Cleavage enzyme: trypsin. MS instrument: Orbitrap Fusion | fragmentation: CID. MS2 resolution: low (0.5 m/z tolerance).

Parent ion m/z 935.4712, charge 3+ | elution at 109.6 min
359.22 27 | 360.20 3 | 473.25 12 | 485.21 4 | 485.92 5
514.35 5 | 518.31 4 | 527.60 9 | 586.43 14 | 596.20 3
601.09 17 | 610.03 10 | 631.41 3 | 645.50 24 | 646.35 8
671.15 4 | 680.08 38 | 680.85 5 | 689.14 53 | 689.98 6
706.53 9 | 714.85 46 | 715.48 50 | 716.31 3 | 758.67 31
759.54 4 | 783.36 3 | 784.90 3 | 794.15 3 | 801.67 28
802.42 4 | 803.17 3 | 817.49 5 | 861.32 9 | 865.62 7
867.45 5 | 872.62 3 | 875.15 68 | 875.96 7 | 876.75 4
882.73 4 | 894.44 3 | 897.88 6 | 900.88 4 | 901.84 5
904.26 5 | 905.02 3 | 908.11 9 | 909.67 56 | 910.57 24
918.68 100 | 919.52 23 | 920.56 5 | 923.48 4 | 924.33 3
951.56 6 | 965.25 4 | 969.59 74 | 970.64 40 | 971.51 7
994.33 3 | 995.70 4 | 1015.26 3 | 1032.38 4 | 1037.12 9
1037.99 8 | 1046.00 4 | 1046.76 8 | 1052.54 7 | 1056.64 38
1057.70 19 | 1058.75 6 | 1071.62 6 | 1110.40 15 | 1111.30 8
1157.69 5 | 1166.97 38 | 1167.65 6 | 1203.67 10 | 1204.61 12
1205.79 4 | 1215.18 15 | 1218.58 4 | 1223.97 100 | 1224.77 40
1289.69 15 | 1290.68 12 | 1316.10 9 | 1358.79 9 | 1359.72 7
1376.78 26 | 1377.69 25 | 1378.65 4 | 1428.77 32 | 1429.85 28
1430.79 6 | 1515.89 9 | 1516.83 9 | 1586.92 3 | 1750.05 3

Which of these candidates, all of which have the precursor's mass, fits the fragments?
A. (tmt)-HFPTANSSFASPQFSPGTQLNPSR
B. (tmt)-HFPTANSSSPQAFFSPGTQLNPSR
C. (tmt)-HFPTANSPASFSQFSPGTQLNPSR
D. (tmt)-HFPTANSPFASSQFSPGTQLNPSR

Choose A, (tmt)-HFPTANSSFASPQFSPGTQLNPSR.

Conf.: confident, 99%
Assigned peaks: 359.22 y3 | 473.25 y4 | 586.43 y5 | 872.62 y8 | 969.59 y9 | 1056.64 y10 | 1203.67 y11 | 1428.77 y13 | 714.85 y13++ | 1515.89 y14 | 758.67 y14++ | 1586.92 y15 | 794.15 y15++ | 867.45 y16++ | 514.35 b2 | 783.36 b5 | 1071.62 b8 | 1218.58 b9 | 610.03 b9++ | 1289.69 b10 | 645.50 b10++ | 1376.78 b11 | 689.14 b11++ | 801.67 b13++ | 875.15 b14++ | 918.68 b15++ | 995.70 b17++ | 1046.00 b18++ | 1110.40 b19++ | 1166.97 b20++ | 1223.97 b21++ | 1316.10 b23++ | 951.56 y9-H2O | 1358.79 b11-H2O | 909.67 b15-H2O++ | 1037.12 b18-H2O++ | 1157.69 b20-H2O++ | 360.20 y3 isotope | 970.64 y9 isotope | 1057.70 y10 isotope | 1290.68 b10 isotope | 1377.69 b11 isotope | 1429.85 y13 isotope | 1516.83 y14 isotope